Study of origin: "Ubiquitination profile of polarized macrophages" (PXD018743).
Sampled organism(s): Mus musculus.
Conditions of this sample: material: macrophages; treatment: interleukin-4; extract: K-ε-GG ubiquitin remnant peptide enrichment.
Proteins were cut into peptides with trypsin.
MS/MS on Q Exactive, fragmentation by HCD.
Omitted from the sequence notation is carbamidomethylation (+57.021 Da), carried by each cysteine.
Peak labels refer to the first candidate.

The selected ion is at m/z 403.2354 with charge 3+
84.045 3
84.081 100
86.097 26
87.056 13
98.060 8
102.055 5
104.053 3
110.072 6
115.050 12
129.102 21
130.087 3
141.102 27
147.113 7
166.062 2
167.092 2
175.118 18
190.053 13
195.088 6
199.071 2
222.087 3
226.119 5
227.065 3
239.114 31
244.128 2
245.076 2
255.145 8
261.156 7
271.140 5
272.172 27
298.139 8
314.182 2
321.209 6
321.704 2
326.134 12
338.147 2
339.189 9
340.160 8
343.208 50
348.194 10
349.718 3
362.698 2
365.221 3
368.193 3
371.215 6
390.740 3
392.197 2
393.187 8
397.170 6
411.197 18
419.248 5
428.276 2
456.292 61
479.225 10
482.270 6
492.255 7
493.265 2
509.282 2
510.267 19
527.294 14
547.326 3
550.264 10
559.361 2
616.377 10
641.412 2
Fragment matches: 175.12: y1, 272.17: y2, 343.21: y3, 456.29: y4, 349.72: y5^2, 239.11: b2, 340.16: b3, 411.20: b4, 510.27: b5, 255.15: y2-17, 390.74: y6-17^2, 393.19: b4-18, 492.26: b5-18, 368.19: b6-17^2, 482.27: a5, 86.10: Imm-L/I, 110.07: Imm-H
Peptide call: THTAVK[GG]IAPR
Reliability: very strong
Chemical formula: C52H90N18O15
Mass error: +0.9 ppm
Intensity explained: 44%
Backbone bonds with an ion: 8 of 9
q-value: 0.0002
Protein: Methionine synthase (Mtr, A6H5Y3)
Residues: 854-863
Organism: Mus musculus